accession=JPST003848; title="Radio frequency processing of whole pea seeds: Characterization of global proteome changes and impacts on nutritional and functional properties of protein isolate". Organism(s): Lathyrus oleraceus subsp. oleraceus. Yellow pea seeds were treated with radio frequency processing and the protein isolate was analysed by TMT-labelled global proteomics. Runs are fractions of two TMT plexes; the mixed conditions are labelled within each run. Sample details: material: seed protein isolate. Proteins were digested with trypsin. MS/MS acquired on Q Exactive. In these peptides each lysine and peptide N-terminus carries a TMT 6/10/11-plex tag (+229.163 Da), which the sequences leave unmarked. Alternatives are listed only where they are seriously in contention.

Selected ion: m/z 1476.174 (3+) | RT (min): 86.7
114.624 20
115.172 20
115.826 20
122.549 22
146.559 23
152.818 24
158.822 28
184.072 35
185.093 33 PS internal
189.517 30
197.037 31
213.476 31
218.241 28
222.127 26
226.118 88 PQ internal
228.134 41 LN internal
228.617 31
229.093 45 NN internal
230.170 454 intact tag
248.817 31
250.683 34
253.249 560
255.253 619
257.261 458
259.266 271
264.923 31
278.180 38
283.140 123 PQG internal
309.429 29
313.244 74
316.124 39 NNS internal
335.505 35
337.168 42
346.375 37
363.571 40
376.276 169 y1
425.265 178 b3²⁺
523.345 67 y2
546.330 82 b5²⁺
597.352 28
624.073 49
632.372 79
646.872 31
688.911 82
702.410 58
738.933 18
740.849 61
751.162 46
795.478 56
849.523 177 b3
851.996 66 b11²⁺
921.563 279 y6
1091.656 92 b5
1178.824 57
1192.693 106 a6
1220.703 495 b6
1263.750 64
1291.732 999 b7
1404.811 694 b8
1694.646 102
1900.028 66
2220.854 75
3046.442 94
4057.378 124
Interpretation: FKDLEEAIALNNSVPQGLSSSIFTQKPSTIFK, 90%
Mods: only the fixed ones; Elemental formula: C191[13C]16H333N43[15N]4O58; Bond coverage: 9 of 31; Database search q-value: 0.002; Precursor neutral mass: 4425.500 Da; Residues the ladder does not order: F1-D3, L4-E5, A9-N11, N12-K26, P27-I30